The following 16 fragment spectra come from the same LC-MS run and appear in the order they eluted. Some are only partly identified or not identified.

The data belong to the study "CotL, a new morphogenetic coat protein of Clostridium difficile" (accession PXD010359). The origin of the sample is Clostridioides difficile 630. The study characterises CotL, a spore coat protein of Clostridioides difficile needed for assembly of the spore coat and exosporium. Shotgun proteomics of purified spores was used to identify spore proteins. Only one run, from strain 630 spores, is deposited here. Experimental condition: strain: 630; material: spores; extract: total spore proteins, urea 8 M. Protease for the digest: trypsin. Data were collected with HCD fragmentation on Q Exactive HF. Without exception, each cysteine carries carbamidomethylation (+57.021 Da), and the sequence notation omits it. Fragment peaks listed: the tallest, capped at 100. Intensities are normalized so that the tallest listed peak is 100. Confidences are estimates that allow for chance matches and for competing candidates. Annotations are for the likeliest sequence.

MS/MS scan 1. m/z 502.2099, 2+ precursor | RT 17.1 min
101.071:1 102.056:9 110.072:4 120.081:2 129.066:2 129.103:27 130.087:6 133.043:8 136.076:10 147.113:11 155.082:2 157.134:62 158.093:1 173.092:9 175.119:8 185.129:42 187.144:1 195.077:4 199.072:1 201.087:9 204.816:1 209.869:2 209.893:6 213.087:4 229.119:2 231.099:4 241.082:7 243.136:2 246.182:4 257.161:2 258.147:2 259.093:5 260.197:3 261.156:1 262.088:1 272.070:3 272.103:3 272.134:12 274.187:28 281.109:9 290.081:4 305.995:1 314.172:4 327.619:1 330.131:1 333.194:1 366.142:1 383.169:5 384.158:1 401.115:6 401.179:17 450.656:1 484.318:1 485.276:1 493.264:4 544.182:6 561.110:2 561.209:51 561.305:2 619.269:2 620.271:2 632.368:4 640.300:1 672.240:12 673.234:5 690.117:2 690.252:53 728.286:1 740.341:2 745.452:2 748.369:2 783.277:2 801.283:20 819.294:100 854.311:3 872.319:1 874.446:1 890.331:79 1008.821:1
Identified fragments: none
Putative peptide: no confident match

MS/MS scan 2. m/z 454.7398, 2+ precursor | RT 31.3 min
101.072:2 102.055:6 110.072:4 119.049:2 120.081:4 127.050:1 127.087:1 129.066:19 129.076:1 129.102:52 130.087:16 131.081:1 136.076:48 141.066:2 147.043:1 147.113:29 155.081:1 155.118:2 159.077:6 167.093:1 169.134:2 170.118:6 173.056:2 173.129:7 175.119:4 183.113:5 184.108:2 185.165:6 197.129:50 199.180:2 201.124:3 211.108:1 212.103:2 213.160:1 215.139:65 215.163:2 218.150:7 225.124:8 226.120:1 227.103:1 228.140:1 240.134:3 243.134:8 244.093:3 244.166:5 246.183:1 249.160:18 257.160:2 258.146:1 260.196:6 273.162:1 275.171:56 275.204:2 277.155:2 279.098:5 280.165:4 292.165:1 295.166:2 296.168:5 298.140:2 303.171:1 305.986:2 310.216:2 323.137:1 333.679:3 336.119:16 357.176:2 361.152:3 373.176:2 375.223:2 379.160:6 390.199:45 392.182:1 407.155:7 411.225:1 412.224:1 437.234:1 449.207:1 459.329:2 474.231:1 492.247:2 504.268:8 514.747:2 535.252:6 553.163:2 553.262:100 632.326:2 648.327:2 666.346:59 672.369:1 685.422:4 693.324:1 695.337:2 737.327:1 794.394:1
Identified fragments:
147.113 y(1)
218.150 y(2)
275.171 y(3)
390.199 y(4)
553.262 y(5)
666.346 y(6)
333.679 y(6)^2+
243.134 b(2)
129.102 y(1)-H2O
130.087 y(1)-NH3
201.124 y(2)-NH3
257.160 y(3)-H2O
258.146 y(3)-NH3
373.176 y(4)-NH3
535.252 y(5)-H2O
225.124 b(2)-H2O
102.055 a(1)
215.139 a(2)
101.072 int(GA-CO)
129.066 int(GA)
173.056 int(DG)
244.093 int(DGA)
249.160 int(IY-CO)
277.155 int(IY)
279.098 int(YD)
336.119 int(YDG)
392.182 int(IYD)
407.155 int(YDGA)
449.207 int(IYDG)
136.076 immonium Y
Putative peptide: EIIYDGAK
Match confidence: 0.95
Not ruled out: none in contention

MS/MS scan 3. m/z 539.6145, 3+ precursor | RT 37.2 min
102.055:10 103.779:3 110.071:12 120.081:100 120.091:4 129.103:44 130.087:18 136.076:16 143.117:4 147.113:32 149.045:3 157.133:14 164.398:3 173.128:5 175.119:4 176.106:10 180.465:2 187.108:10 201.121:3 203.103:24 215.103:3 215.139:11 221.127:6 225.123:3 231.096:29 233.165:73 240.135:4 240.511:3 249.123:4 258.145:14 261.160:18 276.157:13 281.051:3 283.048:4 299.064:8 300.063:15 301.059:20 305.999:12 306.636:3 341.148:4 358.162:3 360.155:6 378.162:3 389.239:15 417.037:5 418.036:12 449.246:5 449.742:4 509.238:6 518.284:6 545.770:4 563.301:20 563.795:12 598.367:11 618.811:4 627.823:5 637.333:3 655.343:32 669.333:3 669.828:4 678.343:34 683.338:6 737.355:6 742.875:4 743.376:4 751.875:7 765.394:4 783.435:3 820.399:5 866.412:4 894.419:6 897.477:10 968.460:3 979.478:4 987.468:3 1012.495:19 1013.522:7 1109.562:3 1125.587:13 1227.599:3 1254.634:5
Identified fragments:
147.113 y(1)
276.157 y(2)
389.239 y(3)
518.284 y(4)
655.343 y(5)
783.435 y(6)
897.477 y(7)
449.246 y(7)^2+
1012.495 y(8)
1125.587 y(9)
563.301 y(9)^2+
1254.634 y(10)
627.823 y(10)^2+
678.343 y(11)^2+
751.875 y(12)^2+
261.160 b(2)
1227.599 b(10)
129.103 y(1)-H2O
130.087 y(1)-NH3
258.145 y(2)-H2O
637.333 y(5)-H2O
618.811 y(10)-H2O^2+
669.333 y(11)-H2O^2+
669.828 y(11)-NH3^2+
742.875 y(12)-H2O^2+
743.376 y(12)-NH3^2+
233.165 a(2)
203.103 int(TE-CO)
221.127 int(FT-CO)
231.096 int(TE)
249.123 int(FT)
358.162 int(ELD)
509.238 int(HELE)
102.055 immonium E
110.071 immonium H
120.081 immonium F
Putative peptide: IFTELDNKHELEK as its M+1 isotope
Match confidence: 0.90
Not ruled out: none in contention

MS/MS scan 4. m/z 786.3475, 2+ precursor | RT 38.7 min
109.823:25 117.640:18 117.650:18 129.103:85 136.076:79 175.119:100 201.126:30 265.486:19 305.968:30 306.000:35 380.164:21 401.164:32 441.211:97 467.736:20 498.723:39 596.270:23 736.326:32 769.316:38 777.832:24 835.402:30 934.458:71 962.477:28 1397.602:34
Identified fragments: none
Putative peptide: unassigned

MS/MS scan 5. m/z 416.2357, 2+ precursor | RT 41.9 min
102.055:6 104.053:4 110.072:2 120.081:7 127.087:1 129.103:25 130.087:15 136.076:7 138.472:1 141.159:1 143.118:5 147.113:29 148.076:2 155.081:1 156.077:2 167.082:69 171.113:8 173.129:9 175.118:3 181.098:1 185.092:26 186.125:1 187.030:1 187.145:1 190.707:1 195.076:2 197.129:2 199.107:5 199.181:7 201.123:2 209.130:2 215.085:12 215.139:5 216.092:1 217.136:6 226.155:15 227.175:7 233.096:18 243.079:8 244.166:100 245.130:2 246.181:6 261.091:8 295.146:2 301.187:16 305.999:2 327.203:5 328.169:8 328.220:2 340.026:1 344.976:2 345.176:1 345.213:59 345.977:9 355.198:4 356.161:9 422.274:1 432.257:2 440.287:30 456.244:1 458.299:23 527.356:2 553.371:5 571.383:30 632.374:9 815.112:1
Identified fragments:
147.113 y(1)
244.166 y(2)
345.213 y(3)
458.299 y(4)
571.383 y(5)
261.091 b(2)
129.103 y(1)-H2O
130.087 y(1)-NH3
226.155 y(2)-H2O
327.203 y(3)-H2O
440.287 y(4)-H2O
553.371 y(5)-H2O
243.079 b(2)-H2O
356.161 b(3)-H2O
102.055 a(1)
233.096 a(2)
171.113 int(TP-CO)
181.098 int(TP-H2O)
187.145 int(LT-CO)
197.129 int(LT-H2O)
199.107 int(TP)
199.181 int(IL-CO)
215.139 int(LT)
217.136 int(MI-CO)
227.175 int(IL)
245.130 int(MI)
104.053 immonium M
Putative peptide: EMILTPK
Match confidence: 0.95
Not ruled out: none in contention

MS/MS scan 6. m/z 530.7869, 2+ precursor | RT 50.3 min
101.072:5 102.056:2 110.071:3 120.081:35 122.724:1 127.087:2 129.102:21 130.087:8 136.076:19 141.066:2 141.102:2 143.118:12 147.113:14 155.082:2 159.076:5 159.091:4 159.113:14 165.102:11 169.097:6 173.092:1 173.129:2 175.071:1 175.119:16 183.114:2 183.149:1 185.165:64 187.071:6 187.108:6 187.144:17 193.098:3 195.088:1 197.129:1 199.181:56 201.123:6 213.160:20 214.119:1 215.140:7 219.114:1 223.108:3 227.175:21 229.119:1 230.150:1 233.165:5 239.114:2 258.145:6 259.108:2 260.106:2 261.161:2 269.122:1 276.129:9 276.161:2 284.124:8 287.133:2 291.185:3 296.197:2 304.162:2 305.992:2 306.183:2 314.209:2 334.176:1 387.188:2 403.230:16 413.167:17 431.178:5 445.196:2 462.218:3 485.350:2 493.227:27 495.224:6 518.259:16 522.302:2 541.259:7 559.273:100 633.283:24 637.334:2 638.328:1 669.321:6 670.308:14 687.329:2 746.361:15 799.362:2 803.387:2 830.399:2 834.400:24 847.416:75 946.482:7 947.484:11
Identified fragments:
147.113 y(1)
462.218 y(4)
559.273 y(5)
687.329 y(6)
834.400 y(7)
947.484 y(8)
227.175 b(2)
129.102 y(1)-H2O
130.087 y(1)-NH3
258.145 y(2)-H2O
387.188 y(3)-H2O
445.196 y(4)-NH3
541.259 y(5)-H2O
669.321 y(6)-H2O
670.308 y(6)-NH3
199.181 a(2)
284.124 int(PGE)
413.167 int(PGEE)
101.072 immonium Q
102.056 immonium E
120.081 immonium F
Putative peptide: LLFQPGEEK
Match confidence: 0.95
Not ruled out: none in contention

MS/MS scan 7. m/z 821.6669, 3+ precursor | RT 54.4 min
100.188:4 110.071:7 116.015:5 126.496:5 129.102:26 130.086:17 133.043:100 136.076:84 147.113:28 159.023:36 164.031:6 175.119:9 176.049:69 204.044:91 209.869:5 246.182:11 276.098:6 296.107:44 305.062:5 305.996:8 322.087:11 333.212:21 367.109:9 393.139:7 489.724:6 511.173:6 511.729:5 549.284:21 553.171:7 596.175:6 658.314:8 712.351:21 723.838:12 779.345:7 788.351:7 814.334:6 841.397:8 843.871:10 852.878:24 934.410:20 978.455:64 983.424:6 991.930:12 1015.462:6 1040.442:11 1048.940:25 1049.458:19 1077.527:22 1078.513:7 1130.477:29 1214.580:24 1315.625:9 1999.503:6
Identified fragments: none
Putative peptide: none found

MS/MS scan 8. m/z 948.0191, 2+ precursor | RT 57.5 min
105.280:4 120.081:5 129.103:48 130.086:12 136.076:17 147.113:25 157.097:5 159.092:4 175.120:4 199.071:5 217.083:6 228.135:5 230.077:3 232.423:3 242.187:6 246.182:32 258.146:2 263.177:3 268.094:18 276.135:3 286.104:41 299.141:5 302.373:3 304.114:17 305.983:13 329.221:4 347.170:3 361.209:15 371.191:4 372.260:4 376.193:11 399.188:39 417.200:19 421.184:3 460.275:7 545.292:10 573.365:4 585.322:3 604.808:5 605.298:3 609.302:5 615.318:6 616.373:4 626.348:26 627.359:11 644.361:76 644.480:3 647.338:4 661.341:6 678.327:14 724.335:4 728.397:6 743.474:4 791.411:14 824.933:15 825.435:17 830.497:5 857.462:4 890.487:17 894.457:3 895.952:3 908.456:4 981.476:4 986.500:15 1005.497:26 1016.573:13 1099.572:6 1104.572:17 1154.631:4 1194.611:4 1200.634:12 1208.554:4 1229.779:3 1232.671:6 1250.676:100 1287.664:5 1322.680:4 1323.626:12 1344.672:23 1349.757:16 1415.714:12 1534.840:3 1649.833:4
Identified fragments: none
Putative peptide: none found

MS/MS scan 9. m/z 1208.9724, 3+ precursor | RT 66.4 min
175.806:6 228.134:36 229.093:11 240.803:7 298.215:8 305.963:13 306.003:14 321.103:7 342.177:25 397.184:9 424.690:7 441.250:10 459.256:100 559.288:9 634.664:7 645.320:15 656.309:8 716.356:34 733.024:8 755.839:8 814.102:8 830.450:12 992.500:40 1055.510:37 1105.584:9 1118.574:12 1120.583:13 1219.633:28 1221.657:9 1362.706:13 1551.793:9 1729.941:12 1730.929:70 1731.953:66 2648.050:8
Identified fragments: none
Putative peptide: unassigned

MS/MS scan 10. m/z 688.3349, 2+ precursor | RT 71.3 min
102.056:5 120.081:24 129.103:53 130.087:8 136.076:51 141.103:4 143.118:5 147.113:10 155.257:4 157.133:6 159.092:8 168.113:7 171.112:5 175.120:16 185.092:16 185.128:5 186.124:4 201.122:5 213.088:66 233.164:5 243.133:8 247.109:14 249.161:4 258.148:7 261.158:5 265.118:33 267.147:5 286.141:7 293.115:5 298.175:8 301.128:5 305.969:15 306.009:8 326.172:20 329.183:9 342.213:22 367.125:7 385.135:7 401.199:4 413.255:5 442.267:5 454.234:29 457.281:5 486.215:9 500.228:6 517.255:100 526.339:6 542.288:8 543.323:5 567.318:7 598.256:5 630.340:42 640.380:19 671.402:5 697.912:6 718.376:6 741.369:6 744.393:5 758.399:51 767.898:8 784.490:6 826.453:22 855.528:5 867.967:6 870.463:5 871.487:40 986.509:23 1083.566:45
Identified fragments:
175.120 y(1)
517.255 y(4)
630.340 y(5)
758.399 y(6)
871.487 y(7)
986.509 y(8)
1083.566 y(9)
542.288 y(9)^2+
293.115 b(2)
500.228 y(4)-NH3
741.369 y(6)-NH3
102.056 a(1)
265.118 a(2)
185.092 int(PD-CO)
213.088 int(PD)
326.172 int(PDI)
454.234 int(PDIQ)
567.318 int(PDIQI)
136.076 immonium Y
Putative peptide: EYPDIQIPNMR
Match confidence: 0.98
Not ruled out: none in contention

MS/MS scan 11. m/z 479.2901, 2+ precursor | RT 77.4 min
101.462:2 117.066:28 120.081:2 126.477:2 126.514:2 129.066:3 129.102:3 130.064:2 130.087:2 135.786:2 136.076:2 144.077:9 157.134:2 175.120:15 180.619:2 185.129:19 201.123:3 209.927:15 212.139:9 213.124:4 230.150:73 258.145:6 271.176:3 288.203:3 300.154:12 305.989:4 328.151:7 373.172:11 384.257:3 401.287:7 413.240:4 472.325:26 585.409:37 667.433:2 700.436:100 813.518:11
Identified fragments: none
Putative peptide: no reliable match

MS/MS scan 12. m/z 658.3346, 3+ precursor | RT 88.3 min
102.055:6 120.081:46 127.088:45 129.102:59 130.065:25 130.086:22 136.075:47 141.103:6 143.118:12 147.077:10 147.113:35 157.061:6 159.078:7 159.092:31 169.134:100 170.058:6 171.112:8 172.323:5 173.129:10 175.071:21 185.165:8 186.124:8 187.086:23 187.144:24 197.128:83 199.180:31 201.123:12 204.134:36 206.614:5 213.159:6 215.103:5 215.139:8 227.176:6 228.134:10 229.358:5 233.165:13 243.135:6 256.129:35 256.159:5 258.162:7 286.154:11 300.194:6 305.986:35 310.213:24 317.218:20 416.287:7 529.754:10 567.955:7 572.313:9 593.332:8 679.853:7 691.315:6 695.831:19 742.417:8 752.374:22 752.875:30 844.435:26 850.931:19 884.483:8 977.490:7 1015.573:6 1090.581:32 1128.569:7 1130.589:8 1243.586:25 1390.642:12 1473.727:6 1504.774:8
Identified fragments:
147.113 y(1)
204.134 y(2)
317.218 y(3)
593.332 y(5)
884.483 y(7)
1128.569 y(9)
1243.586 y(10)
1390.642 y(11)
695.831 y(11)^2+
752.374 y(12)^2+
175.071 b(2)
129.102 y(1)-H2O
130.086 y(1)-NH3
186.124 y(2)-H2O
300.194 y(3)-NH3
157.061 b(2)-H2O
256.129 b(3)-H2O
147.077 a(2)
310.213 int(PVL)
102.055 immonium E
120.081 immonium F
136.075 immonium Y
752.875 y(12)^2+ 13C
Putative peptide: SSVPVLFDEDYKFEIGK
Match confidence: 0.99
Not ruled out: none in contention

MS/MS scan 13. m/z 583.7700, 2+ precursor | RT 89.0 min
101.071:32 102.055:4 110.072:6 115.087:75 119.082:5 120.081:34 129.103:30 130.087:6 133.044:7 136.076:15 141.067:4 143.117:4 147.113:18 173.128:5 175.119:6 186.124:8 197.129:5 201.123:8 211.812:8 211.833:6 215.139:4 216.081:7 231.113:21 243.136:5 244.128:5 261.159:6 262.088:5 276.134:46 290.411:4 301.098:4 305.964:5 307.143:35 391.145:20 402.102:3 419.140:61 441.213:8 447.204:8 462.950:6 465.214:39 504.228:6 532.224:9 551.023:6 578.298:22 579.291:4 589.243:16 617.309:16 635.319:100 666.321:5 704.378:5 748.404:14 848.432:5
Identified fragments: none
Putative peptide: unknown

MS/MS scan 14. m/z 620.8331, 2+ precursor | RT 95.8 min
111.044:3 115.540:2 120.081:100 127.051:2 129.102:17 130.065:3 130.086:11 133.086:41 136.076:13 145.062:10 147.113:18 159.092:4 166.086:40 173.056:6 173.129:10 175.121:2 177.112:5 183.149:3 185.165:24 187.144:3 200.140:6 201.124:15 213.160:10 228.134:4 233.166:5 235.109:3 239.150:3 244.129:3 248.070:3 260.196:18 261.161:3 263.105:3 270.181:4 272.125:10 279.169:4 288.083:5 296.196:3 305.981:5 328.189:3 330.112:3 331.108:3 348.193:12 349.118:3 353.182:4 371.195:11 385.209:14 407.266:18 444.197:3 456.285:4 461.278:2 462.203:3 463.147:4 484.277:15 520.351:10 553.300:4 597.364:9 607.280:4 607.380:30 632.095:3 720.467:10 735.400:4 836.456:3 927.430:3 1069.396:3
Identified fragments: none
Putative peptide: no reliable match

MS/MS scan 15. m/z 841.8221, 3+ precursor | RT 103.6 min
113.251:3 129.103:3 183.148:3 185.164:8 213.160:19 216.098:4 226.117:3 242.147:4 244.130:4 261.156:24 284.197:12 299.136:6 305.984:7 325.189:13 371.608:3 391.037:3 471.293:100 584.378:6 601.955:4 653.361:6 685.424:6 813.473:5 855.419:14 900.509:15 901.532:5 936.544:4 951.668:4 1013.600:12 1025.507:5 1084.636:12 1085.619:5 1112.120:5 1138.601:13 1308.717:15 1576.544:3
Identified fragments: none
Putative peptide: unassigned

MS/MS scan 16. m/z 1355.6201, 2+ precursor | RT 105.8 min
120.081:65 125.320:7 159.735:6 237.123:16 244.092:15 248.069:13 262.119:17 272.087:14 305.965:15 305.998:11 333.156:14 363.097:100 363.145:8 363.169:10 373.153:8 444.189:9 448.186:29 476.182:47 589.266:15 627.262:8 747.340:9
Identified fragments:
237.123 y(2)
248.069 b(2)
363.097 b(3)
476.182 b(4)
589.266 b(5)
448.186 a(4)
244.092 int(NE)
262.119 int(GGF)
333.156 int(GGFA)
120.081 immonium F
Putative peptide: SCDIINGASLYADSFLELNEGGFAF
Match confidence: 0.60
Not ruled out: none in contention